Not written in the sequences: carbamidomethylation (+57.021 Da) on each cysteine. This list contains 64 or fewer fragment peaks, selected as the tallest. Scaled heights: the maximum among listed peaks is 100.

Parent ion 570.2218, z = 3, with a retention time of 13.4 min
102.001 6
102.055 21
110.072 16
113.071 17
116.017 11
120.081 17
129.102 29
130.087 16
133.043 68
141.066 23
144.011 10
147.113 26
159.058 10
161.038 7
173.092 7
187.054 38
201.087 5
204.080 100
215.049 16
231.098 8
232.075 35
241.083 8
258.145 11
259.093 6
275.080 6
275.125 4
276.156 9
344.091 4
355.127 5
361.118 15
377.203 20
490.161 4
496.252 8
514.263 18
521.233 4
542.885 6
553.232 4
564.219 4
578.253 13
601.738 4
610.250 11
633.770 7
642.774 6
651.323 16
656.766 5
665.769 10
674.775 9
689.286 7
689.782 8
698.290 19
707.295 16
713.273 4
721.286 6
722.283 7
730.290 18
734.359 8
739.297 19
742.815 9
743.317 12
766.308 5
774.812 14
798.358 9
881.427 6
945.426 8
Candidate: CAEENCFM[Oxidation]HHTEK (near certain)
Formula: C68H101N21O25S3
Calculated mass: 1707.6440 Da
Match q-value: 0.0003
Source protein: Complement C3 (C3, Q2UVX4)
Species: Bos taurus
Residues the ladder does not order: none
Fragment matches: 102.055 E immonium, 110.072 H immonium, 120.081 F immonium, 129.102 y1-H2O, 130.087 y1-NH3, 133.043 a1, 147.113 y1, 173.092 internal AE-CO, 201.087 internal AE, 204.080 a2, 231.098 internal TE, 232.075 b2, 241.083 internal EE-H2O, 258.145 y2-H2O, 259.093 internal EE, 275.080 internal NC, 275.125 internal HH, 276.156 y2, 361.118 b3, 377.203 y3, 490.161 b4, 496.252 y4-H2O, 514.263 y4, 521.233 y8-CH4SO++, 553.232 y8++, 564.219 p-H2O+++, 578.253 y9-CH4SO++, 601.738 y9-NH3++, 610.250 y9++, 642.774 y10-CH4SO++, 651.323 y5, 665.769 y10-H2O++, 674.775 y10++, 707.295 y11-CH4SO++, 730.290 y11-H2O++, 734.359 y6-CH4SO, 739.297 y11++, 742.815 y12-CH4SO++, 743.317 y12-CH4SO++ iso1, 766.308 y12-NH3++, 774.812 y12++, 798.358 y6, 881.427 y7-CH4SO, 945.426 y7

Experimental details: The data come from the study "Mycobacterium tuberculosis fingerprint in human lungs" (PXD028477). The study's record names Homo sapiens and Mycobacterium tuberculosis H37Rv. Conditions of this sample: material: exhaled breath condensate; extract: total protein, trypsin digest. The proteins were cleaved with trypsin. Instrument: Q Exactive HF-X.